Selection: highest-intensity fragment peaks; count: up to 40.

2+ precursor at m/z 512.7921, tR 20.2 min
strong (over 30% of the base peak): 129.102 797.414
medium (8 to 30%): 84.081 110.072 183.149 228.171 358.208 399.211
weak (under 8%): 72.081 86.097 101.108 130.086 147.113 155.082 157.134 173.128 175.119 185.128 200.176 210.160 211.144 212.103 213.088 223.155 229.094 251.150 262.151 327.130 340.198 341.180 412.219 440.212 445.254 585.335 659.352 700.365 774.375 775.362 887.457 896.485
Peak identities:
| m/z | ion |
|---|---|
| 147.113 | y1 +K |
| 358.208 | y3 +PN |
| 585.335 | y5 +NI |
| 700.365 | y6 +D |
| 797.414 | y7 +P |
| 399.211 | y7 2+ |
| 896.485 | y8 +V |
| 228.171 | b2 +KV |
| 129.102 | y1-H2O |
| 130.086 | y1-NH3 |
| 340.198 | y3-H2O |
| 341.180 | y3-NH3 |
| 210.160 | b2-H2O |
| 211.144 | b2-NH3 |
| 101.108 | a1 |
| 200.176 | a2 |
| 212.103 | int. PN |
| 213.088 | int. PD |
| 327.130 | int. PDN |
| 440.212 | int. PDNI |
| 72.081 | imm. V |
| 84.081 | imm. K-NH3 |
| 86.097 | imm. L/I |
Interpretation: KVPDNIPNK 99%
Theoretical neutral mass: 1023.5713 Da
Precursor error: -1.6 ppm
Explained intensity: 79%
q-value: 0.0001
Measured neutral mass: 1023.570 Da

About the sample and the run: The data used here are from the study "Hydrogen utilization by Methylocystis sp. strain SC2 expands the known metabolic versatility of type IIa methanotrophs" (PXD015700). Sample species: Methylocystis hydrogenophila. Experimental condition: strain: SC2; material: cells. The digesting enzyme was trypsin. Source instrument: Q Exactive.